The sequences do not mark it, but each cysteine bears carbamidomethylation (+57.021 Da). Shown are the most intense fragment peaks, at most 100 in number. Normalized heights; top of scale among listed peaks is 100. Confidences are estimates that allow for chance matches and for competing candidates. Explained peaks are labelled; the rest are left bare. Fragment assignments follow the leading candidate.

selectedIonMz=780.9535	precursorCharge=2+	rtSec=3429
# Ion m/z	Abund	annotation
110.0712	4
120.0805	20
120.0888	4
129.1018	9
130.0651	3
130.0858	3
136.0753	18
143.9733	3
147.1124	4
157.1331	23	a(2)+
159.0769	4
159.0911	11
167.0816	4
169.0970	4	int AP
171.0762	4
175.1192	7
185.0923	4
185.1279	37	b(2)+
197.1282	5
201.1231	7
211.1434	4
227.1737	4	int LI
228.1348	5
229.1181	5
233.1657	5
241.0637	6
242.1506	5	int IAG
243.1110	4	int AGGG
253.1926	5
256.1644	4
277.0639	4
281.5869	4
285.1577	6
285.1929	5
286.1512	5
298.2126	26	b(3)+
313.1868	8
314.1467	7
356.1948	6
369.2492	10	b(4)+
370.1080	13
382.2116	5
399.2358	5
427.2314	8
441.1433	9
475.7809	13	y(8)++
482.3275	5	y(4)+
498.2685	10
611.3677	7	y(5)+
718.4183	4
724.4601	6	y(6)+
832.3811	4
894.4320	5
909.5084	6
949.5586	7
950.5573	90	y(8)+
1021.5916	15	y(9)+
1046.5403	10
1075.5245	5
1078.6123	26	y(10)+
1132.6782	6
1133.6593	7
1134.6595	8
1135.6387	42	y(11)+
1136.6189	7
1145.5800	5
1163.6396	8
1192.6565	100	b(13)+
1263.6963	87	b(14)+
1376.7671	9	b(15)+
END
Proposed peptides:
1) ALIAGGGAPEIELALR(+10): 0.99
Share of listed intensity explained: 61% | Bonds covered: 13 of 15 | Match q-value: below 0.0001

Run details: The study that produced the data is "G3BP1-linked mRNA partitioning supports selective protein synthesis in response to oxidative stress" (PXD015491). Material from Homo sapiens was analysed. Sample conditions: strain: PC-3; material: cells; extract: streptavidin pull-down of APEX-biotinylated proteins; silac mix: light empty-vector APEX control and heavy APEX-G3BP1. Proteins were proteolysed with trypsin. Which instrument and fragmentation? Orbitrap Fusion Lumos and HCD.